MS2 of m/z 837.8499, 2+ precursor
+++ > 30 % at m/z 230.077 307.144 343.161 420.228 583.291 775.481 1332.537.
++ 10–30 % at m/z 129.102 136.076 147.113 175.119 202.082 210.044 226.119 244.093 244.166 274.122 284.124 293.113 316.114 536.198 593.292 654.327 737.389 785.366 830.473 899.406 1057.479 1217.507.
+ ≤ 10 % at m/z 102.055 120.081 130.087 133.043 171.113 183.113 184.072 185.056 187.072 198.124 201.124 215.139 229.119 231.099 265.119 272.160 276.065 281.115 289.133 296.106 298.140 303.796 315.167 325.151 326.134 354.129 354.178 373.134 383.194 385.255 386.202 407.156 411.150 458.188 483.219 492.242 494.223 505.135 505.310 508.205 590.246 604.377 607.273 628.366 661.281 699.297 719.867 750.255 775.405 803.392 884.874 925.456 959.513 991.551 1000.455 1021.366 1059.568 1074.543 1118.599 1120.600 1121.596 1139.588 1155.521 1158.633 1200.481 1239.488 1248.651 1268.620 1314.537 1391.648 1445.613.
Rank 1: NDIDC[+57.0215]GTNMAYIC[+57.0215]K
Estimated probability: 99%
Elemental formula: C67H107N19O25S3
Calculated mass: 1673.6848 Da
Mass error: +0.3 ppm
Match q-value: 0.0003
Source protein: Uncharacterized protein LOC116296722 (LOC116296722, A0A6P8HZ03)
Residues: 1095-1108
Termini: one end was not made by the enzyme
Fragment assignments:
m/z 129.10: y1-H2O
m/z 130.09: y1-NH3
m/z 133.04: imm. C(cam)
m/z 136.08: imm. Y
m/z 147.11: y1
m/z 201.12: int DI-CO
m/z 202.08: a2
m/z 229.12: int DI
m/z 230.08: b2
m/z 274.12: int IC[+57.0215]
m/z 276.07: int DC[+57.0215]
m/z 289.13: y2-H2O
m/z 307.14: y2
m/z 315.17: a3
m/z 325.15: b3-H2O
m/z 326.13: b3-NH3
m/z 343.16: b3
m/z 420.23: y3
m/z 458.19: b4
m/z 583.29: y4
m/z 654.33: y5
m/z 785.37: y6
m/z 899.41: y7
m/z 1000.46: y8
m/z 1021.37: b9
m/z 1057.48: y9
m/z 1200.48: y10-NH3
m/z 1217.51: y10
m/z 1314.54: y11-H2O
m/z 1332.54: y11
m/z 1445.61: y12

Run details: Sample source (organism): Actinia fragacea. Recorded for this sample: extract: SDT buffer protein extract, trypsin digest. Proteins were proteolysed with trypsin. Instrument and fragmentation method: Q Exactive HF, HCD.